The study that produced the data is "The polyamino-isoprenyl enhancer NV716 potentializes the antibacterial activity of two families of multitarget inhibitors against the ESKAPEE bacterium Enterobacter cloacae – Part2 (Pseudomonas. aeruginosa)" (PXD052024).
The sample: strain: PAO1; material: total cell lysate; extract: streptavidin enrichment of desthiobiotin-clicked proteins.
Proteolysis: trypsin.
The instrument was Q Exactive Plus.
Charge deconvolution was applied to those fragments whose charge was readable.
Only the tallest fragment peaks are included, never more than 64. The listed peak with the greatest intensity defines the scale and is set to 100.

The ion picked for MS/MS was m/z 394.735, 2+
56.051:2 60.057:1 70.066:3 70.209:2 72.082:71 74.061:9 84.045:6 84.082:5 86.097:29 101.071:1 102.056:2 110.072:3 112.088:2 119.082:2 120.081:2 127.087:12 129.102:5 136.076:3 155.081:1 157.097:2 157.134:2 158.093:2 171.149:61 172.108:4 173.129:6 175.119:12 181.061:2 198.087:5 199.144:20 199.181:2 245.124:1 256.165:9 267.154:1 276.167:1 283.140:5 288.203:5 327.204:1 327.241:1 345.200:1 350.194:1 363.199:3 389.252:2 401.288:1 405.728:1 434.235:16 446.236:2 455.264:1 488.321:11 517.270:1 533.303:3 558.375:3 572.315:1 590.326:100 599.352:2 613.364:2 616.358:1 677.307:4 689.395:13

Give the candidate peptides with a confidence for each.
1. VVGVATSR (99%)

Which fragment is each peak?
72.082 is V immonium, 74.061 is T immonium, 112.088 is R-17 immonium, 129.102 is internal VG-28, 157.097 is internal VG, 158.093 is y1-17, 171.149 is a2, 175.119 is y1, 199.144 is b2, 245.124 is y2-17, 256.165 is b3, 267.154 is y5^2, 327.204 is internal VGVA, 345.200 is y7^2, 363.199 is y3, 434.235 is y4, 533.303 is y5, 572.315 is y6-18, 590.326 is y6, 689.395 is y7

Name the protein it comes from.
Glycine oxidase (thiO, P33642), residues 183 to 190.

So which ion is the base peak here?
The ion y6 gives the peak at m/z 590.326; it corresponds to the last 6 residues (GVATSR), charge 1+.

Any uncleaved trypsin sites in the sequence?
None.

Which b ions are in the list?
b2 and b3.